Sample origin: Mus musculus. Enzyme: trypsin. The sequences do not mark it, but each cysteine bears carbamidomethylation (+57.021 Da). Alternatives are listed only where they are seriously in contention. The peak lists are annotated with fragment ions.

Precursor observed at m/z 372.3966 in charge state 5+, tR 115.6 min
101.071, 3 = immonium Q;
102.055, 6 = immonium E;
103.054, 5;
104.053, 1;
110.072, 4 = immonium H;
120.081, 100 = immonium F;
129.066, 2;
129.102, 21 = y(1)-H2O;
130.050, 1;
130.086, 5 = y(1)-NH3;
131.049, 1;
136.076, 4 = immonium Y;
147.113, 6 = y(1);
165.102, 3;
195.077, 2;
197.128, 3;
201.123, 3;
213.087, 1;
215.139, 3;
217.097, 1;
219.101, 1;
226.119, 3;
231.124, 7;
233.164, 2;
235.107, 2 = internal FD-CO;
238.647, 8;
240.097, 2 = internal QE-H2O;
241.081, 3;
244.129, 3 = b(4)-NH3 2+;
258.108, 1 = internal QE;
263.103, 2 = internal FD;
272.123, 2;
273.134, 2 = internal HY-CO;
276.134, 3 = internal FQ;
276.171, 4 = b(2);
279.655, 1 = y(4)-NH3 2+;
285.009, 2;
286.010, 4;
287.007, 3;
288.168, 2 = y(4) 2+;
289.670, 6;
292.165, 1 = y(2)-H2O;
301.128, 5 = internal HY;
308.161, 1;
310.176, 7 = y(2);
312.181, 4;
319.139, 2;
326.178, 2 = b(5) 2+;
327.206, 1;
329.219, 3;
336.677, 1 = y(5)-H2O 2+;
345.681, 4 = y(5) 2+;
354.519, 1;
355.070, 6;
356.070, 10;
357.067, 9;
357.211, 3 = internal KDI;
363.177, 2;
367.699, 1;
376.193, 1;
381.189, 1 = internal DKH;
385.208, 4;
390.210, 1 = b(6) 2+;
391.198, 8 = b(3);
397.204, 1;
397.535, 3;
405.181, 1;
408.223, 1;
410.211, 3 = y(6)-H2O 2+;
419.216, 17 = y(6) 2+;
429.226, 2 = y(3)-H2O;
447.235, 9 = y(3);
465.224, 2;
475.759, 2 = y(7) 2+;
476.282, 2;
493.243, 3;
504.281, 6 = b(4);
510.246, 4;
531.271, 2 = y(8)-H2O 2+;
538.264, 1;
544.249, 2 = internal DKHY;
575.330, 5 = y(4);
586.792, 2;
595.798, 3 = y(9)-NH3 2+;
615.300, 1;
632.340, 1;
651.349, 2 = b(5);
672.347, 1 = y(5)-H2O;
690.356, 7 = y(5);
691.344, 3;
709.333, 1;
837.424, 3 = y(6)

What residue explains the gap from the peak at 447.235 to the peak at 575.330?
Taking the difference yields 128.095, in agreement with lysine (K), residue mass 128.095.

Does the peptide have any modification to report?
None.

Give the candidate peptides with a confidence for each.
FKDIFQEIFDKHYK (prob. 99%)

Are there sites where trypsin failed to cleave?
2 left uncut: after K2 and K11.

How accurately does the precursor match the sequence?
Against the calculated m/z of 372.3965, the error is +0.3 ppm.